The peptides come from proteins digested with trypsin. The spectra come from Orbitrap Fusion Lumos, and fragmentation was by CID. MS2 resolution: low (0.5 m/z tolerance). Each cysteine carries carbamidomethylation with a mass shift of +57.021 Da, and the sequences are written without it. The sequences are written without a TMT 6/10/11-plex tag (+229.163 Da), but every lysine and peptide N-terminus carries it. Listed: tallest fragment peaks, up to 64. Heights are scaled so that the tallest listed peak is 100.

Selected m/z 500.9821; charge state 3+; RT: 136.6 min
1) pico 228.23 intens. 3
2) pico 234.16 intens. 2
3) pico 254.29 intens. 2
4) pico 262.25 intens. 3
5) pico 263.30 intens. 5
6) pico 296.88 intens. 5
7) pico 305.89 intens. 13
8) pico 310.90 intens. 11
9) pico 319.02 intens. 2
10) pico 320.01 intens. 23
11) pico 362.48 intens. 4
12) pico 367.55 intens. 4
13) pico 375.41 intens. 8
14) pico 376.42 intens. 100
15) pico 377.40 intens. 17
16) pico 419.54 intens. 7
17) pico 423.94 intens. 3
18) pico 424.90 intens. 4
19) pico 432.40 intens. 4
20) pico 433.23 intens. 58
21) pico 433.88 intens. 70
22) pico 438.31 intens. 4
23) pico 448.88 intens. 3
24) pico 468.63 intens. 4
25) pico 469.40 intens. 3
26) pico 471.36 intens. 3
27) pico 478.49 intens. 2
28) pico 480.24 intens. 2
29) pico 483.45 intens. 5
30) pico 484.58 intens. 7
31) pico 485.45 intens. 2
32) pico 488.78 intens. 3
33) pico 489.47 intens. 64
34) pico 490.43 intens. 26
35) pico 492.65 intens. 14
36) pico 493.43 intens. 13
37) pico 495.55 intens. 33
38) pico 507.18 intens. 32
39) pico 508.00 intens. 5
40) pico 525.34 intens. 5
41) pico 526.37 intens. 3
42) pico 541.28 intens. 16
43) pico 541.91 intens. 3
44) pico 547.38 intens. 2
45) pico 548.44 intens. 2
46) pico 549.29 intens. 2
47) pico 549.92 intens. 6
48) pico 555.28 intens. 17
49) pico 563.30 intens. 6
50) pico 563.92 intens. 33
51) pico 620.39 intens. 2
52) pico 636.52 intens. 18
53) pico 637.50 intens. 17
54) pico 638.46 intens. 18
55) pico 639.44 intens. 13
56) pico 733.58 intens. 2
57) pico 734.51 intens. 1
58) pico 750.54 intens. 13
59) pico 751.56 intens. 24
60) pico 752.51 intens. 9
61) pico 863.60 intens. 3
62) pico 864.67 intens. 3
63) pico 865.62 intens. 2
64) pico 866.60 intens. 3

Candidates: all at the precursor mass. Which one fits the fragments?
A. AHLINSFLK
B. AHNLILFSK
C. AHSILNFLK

The answer is C, AHSILNFLK.

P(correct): 0.99
Fragment ions:
376.42 → y1 or b5^2
489.47 → y2
433.23 → b6^2
507.18 → b7^2
490.43 → y2 iso1
751.56 → b5
320.01 → b4^2
636.52 → y3
638.46 → b4
750.54 → y4
310.90 → b4-18^2
752.51 → b5 iso1
525.34 → b3
432.40 → y5^2
438.31 → b2
863.60 → y5
865.62 → b6